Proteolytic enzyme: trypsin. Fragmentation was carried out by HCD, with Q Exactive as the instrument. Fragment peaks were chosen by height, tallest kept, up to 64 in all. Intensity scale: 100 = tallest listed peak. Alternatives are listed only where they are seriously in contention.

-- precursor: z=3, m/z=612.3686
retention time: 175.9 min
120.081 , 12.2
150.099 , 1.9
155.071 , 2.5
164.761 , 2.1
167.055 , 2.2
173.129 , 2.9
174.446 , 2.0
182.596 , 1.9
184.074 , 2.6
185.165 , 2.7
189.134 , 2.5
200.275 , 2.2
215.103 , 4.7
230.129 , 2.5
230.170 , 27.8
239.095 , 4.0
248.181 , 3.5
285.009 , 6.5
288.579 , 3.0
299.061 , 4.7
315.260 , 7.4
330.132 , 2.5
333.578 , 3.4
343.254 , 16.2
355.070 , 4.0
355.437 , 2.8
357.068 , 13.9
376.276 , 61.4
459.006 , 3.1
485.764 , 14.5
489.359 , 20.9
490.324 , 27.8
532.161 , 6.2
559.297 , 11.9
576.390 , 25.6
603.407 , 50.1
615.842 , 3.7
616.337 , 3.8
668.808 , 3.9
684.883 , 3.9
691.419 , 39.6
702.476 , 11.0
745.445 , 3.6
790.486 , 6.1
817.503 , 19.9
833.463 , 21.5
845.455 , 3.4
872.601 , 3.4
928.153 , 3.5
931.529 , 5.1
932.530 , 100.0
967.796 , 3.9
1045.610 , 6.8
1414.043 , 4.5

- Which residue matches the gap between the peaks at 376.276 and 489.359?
  The gap is 113.083, which matches leucine or isoleucine (L/I), residue mass 113.084.

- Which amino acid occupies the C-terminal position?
  Lysine [K].

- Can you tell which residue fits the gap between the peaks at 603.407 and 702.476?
  Gap: 99.069 | Match: valine (V) | Residue mass: 99.068

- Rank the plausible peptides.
  1) [+229.1629]-LFLVDDLVDSLK[+229.1629] [high, 99%]

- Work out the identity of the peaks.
  120.081,F immonium
215.103,VD internal
230.170,tag ion
315.260,a1
330.132,VDD internal
343.254,b1
376.276,y1
489.359,y2
490.324,b2
576.390,y3
603.407,b3
691.419,y4
702.476,b4
790.486,y5
817.503,b5
932.530,b6
1045.610,b7

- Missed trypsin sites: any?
  It has none.

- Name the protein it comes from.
  Reticulon-4 (RTN4, Q9NQC3), residues 1109 to 1120.

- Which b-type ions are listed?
  b1, b2, b3, b4, b5, b6 and b7.

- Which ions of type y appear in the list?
  y1, y2, y3, y4 and y5.